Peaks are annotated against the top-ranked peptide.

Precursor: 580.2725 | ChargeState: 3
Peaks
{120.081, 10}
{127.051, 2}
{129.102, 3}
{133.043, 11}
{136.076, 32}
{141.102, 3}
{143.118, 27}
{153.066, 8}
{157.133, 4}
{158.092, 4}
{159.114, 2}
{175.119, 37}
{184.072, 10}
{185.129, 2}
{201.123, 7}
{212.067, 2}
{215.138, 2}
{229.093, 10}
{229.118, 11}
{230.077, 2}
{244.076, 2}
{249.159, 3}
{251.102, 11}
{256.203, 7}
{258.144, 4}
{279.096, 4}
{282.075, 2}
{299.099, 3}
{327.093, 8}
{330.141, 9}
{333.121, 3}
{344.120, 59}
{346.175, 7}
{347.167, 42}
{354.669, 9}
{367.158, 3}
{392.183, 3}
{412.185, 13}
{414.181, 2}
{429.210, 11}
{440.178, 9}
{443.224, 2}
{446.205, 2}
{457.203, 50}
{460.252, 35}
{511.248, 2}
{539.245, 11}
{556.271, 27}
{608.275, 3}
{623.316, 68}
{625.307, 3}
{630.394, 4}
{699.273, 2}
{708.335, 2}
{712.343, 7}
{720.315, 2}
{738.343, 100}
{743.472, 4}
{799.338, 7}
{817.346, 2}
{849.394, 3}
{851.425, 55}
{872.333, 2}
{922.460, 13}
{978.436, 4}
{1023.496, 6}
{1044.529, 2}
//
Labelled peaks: 175.12 is y1+ | 347.17 is y3+ | 460.25 is y4+ | 623.32 is y5+ | 738.34 is y6+ | 851.43 is y7+ | 922.46 is y8+ | 229.09 is b2+ | 344.12 is b3+ | 457.20 is b4+ | 556.27 is b5+ | 817.35 is b7+ | 158.09 is y1-NH3+ | 330.14 is y3-NH3+ | 443.22 is y4-NH3+ | 212.07 is b2-NH3+ | 327.09 is b3-NH3+ | 440.18 is b4-NH3+ | 539.25 is b5-NH3+ | 699.27 is b6-NH3+ | 799.34 is b7-H2O+ | 429.21 is a4+ | 157.13 is int. AI-CO | 185.13 is int. AI | 201.12 is int. DI-CO | 229.12 is int. DI | 230.08 is int. ND | 251.10 is int. DY-CO | 279.10 is int. DY | 333.12 is int. C(+57.02)TA | 392.18 is int. IDY | 446.21 is int. C(+57.02)TAI | 133.04 is immonium C(cam) | 136.08 is immonium Y
Call: (+57.02)-GNDIVC(+57.02)TAIDYLGDR, probability 0.70; alternatively something else, probability 0.30
Neutral mass: 1737.796 Da

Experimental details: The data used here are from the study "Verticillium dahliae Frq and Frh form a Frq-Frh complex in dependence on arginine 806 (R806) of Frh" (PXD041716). Material from Verticillium dahliae JR2 was analysed. Experimental condition: strain: JR2; material: mycelium; medium: simulated xylem medium; time: 2 days; extract: GFP pull-down eluate. Enzyme: trypsin. Run on Q Exactive HF. These are deconvoluted peaks, so an ion of higher charge, the precursor included, can appear at its 1+ m/z.